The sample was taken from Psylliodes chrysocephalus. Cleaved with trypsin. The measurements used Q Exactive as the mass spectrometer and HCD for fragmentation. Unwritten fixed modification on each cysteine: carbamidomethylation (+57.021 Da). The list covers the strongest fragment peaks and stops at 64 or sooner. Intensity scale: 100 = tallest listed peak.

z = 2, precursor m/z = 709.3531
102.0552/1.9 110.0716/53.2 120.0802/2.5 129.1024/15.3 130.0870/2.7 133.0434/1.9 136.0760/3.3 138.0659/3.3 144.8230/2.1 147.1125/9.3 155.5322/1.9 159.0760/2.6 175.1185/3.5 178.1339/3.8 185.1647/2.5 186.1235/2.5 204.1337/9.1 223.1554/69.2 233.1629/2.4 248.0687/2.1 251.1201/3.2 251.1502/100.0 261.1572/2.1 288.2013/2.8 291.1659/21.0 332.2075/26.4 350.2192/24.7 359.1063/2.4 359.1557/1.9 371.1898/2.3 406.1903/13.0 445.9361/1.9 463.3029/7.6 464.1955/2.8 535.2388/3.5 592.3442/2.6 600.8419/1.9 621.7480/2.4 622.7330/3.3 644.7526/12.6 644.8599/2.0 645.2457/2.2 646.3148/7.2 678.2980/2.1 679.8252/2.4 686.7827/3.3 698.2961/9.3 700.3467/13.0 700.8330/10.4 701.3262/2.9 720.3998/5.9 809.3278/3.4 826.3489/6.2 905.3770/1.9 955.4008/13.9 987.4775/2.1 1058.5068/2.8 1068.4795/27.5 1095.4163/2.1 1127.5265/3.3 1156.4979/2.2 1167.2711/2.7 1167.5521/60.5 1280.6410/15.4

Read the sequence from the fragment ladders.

For the precursor at m/z 709.3531 in charge state 2+, the neutral mass is 1416.692 Da.

y ladder as read from the C-terminus, with water plus a proton (19.018) as the base:
y1 147.1125: +128.0947 = K
y2 204.1337: +57.0212 = G
y3 291.1659: +87.0322 = S
y4 406.1903: +115.0244 = D
y5 535.2388: +129.0485 = E
y6 698.2961: +163.0573 = Y
y7 826.3489: +128.0528 = Q
y8 955.4008: +129.0519 = E
y9 1068.4795: +113.0787 = L/I
y10 1167.5521: +99.0726 = V
y11 1280.6410: +113.0889 = L/I
MH+ - last y ion: 137.06 = H

The b-ion series, read from the N-terminus, with a start of 1.007 (one proton):
b2 251.1502: +250.1429 = possibly H + L/I
b3 350.2192: +99.0690 = V
b4 463.3029: +113.0837 = L/I
b5 592.3442: +129.0413 = E
b6 720.3998: +128.0556 = Q
b? 1127.5265: +407.1267 = a gap that this step does not resolve
Going from the last b ion to the whole peptide (MH+ minus water): 272.16 = a gap that this step does not resolve

Peptide matched to the spectrum: HLVLEQYEDSGK, computed mass 1416.689 Da. Caveat: nothing in these steps tells L from I.

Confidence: firm
Peak annotations:
y_1 147.11
y_2 204.13
y_3 291.17
y_4 406.19
y_5 535.24
y_6 698.30
y_7 826.35
y_8 955.40
y_9 1068.48
y_10 1167.55
y_11 1280.64
b_2 251.15
b_3 350.22
b_4 463.30
b_5 592.34
b_6 720.40
b_9 1127.53
y_1-H2O 129.10
y_1-NH3 130.09
y_2-H2O 186.12
y_7-NH3 809.33
b_3-H2O 332.21
a_2 223.16
precursor-H2O++ 700.35
precursor-NH3++ 700.83
internal LEQ 371.19
immonium E 102.06
immonium H 110.07
immonium Y 136.08